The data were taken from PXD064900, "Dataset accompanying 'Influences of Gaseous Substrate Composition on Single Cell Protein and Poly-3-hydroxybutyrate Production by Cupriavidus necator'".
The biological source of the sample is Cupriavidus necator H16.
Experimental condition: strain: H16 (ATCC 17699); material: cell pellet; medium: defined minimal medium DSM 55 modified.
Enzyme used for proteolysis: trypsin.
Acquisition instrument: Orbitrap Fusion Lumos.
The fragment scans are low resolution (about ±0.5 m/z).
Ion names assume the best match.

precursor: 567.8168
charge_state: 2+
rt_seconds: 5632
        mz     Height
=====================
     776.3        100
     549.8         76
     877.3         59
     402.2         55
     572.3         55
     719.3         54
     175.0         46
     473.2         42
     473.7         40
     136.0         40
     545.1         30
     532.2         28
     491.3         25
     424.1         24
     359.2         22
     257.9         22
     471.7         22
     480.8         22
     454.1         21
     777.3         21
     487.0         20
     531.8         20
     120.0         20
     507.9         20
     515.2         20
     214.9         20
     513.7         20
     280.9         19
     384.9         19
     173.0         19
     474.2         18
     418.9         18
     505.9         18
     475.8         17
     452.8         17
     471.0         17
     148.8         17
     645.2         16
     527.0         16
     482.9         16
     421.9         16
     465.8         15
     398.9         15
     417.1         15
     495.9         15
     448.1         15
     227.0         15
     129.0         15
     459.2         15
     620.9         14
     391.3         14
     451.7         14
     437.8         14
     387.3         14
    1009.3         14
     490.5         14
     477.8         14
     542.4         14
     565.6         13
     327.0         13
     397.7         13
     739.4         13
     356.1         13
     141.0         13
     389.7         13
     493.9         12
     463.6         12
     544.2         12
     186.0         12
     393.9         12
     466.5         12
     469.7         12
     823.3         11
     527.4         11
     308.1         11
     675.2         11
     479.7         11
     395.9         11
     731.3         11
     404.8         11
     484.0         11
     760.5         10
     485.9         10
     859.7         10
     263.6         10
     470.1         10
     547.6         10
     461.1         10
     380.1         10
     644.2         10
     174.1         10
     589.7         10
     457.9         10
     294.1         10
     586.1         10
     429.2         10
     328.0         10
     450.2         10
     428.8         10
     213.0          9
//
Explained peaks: 120.0 immonium F; 175.0 y1; 359.2 b4; 402.2 y4; 473.2 y5; 495.9 y10^2; 572.3 y6; 719.3 y7; 776.3 y8; 777.3 y8 isotope; 877.3 y9
Top candidate: SGLTGFVAGVAR
Match probability: 0.99
Mods: none
Molecular formula: C50H83N15O15
Mass error: -0.2 ppm
Share of listed intensity explained: 26%
Bonds covered: 8 of 11
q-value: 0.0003
Protein: Dehydrogenase with different specificities (Related to short-chain alcohol dehydrogenases) (H16_A0931, Q0KD44)
Protein positions: 161-172
Neutral mass: 1133.619 Da
Order not fixed by the main ion series: S1-G2, G9-A11